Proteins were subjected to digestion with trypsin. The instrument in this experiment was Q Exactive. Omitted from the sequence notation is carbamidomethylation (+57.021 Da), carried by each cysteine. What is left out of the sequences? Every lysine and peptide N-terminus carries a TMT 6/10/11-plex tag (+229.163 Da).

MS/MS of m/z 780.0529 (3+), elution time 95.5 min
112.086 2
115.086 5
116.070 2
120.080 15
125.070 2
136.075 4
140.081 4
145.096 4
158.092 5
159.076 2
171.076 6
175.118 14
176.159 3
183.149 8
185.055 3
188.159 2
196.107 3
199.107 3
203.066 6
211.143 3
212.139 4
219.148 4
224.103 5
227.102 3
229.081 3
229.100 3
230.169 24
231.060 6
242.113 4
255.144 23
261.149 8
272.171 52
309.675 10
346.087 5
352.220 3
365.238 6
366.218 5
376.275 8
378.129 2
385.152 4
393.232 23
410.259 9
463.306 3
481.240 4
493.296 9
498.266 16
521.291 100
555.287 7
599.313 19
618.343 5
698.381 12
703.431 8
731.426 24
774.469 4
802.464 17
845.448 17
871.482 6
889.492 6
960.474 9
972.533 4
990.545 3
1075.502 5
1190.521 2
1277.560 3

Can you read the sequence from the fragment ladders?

The neutral mass is 2337.137 Da for the 3+ precursor at m/z 780.0529.

Start at 19.018 (water plus a proton) and follow the y series from the C-terminus:
y1 175.118: +156.100 = R
y2 272.171: +97.053 = P
y4 498.266: +226.095 = possibly E + P
y5 599.313: +101.047 = T
y6 698.381: +99.068 = V
y7 845.448: +147.067 = F
y8 960.474: +115.026 = D
y9 1075.502: +115.028 = a gap consistent with D
y10 1190.521: +115.019 = D
y11 1277.560: +87.039 = S
Between the last y ion and the whole peptide (MH+): 1060.58 = a gap, not read here

b series (read from the N-terminus; start 1.007, a proton):
b1 393.232: +392.225 = Y with the terminal +229.16
b2 521.291: +128.059 = Q
b3 618.343: +97.052 = P
b4 731.426: +113.083 = L/I
b5 802.464: +71.038 = A
b6 889.492: +87.028 = S
b7 990.545: +101.053 = T

Across the two ladders, b 990.545 to the complement of y 1277.560: 71.05 = A

That gives YQPLASTASD<gap 115.028>DFVT<gap 226.095>PR; these steps do not settle the rest. L is written for L/I.

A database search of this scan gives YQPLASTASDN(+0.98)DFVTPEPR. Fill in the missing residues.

Gap 115.028 -> N(+0.98) (115.027)
Gap 226.095 -> PE (226.095)
Calculated mass 2337.133 Da; observed 2337.137 Da.

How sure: very strong, 99%
Peak identities: {"112.086": "immonium R-NH3", "120.080": "immonium F", "136.075": "immonium Y", "158.092": "y1-NH3", "159.076": "internal AS", "175.118": "y1", "183.149": "internal PL-CO", "185.055": "internal SD-H2O", "199.107": "internal TP", "203.066": "internal SD", "211.143": "internal PL", "227.102": "internal PE", "230.169": "intact tag", "231.060": "internal DN(+0.98)", "255.144": "y2-NH3", "272.171": "y2", "346.087": "internal DN(+0.98)D", "365.238": "a1", "378.129": "internal N(+0.98)DF", "393.232": "b1", "481.240": "y4-NH3", "493.296": "a2", "498.266": "y4", "521.291": "b2", "599.313": "y5", "618.343": "b3", "698.381": "y6", "703.431": "a4", "731.426": "b4", "774.469": "a5", "802.464": "b5", "845.448": "y7", "871.482": "b6-H2O", "889.492": "b6", "960.474": "y8", "972.533": "b7-H2O", "990.545": "b7", "1075.502": "y9", "1190.521": "y10", "1277.560": "y11"}